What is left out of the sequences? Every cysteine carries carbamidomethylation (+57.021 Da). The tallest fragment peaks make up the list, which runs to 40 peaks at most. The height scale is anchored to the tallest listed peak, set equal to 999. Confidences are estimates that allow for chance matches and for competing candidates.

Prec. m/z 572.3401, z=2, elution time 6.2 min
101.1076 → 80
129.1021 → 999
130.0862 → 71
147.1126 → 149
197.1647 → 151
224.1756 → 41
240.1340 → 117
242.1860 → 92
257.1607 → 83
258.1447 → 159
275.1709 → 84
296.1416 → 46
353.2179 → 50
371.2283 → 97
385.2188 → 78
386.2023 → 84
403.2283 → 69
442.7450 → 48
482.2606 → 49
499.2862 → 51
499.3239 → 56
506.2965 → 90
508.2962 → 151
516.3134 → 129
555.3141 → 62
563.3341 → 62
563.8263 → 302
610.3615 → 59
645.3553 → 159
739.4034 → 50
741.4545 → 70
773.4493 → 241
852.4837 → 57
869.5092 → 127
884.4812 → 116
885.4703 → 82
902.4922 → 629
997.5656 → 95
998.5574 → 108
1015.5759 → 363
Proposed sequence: KIEKEIQQK
Probability correct: 99%
Chemical formula: C50H90N14O16; Monoisotopic mass: 1142.6659 Da; Error: -0.2 ppm; Backbone bonds with an ion: 8 of 8; Organism: Homo sapiens; Observed mass: 1142.666 Da; Order not shown by the fragments: none
Explained peaks: 129.1021 y1-18, 902.4922 y7, 1015.5759 y8, 563.8263 prec-17^2, 773.4493 y6, 258.1447 y2-17, 645.3553 y5, 508.2962 y8^2, 147.1126 y1, 516.3134 y4, 869.5092 b7, 884.4812 y7-18, 998.5574 y8-17, 371.2283 b3, 997.5656 b8, 242.1860 b2, 275.1709 y2, 386.2023 y3-17, 257.1607 y2-18, 885.4703 y7-17, 101.1076 a1, 385.2188 y3-18, 130.0862 y1-17, 741.4545 b6, 403.2283 y3, 563.3341 prec-18^2, 852.4837 b7-17, 499.3239 b4, 499.2862 b8^2, 353.2179 b3-18, 442.7450 y7-18^2, 224.1756 b2-18

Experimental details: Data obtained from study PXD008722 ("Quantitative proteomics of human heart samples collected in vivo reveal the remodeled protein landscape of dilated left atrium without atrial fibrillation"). In terms of species, the sample is from Homo sapiens. Sample details: material: right atrium biopsy; clinical group: mitral valve regurgitation; fraction: 11. Proteins were subjected to digestion with trypsin. Run on Q Exactive, fragmented with HCD.